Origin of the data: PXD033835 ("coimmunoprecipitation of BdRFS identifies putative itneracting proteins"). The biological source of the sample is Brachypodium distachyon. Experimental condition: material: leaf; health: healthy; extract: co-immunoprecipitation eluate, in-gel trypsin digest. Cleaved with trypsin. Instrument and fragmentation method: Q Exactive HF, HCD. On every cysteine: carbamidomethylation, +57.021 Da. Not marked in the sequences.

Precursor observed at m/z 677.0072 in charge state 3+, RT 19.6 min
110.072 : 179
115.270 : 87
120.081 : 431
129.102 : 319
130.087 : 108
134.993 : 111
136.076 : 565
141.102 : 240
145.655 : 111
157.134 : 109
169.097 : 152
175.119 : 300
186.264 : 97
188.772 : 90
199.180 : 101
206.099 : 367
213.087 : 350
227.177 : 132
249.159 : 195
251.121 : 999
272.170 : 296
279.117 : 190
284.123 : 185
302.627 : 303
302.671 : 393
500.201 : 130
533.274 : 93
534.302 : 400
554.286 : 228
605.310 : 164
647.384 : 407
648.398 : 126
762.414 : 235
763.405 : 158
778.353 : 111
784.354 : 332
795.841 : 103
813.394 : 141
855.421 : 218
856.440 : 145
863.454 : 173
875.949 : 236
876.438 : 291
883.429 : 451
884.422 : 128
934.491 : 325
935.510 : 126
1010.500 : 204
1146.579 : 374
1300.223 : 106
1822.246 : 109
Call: MFPDRHVPDATDIYVPR
Probability: 0.99
Runners-up: -
PTMs: none | Calculated monoisotopic mass: 2027.9887 Da | Matched intensity: 55% | Backbone bonds with an ion: 10 of 16 | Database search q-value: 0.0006 | From protein: Amine oxidase domain-containing protein (BRADI_3g20677v3, A0A0Q3I6A4) | Residues: 390-406 | Residues the ladder does not order: M1-F2, P3-H6, P8-D9, Y14-V15
Assigned peaks:
imm H 110.072
imm F 120.081
imm Y 136.076
y1 175.119
int. PD 213.087
a2 251.121
y2 272.170
b2 279.117
int. PDA 284.123
int. PDATD 500.201
y4 534.302
y5 647.384
y6 762.414
b6 784.354
y7 863.454
y15^2+ 875.949
b7 883.429
y8 934.491
y10 1146.579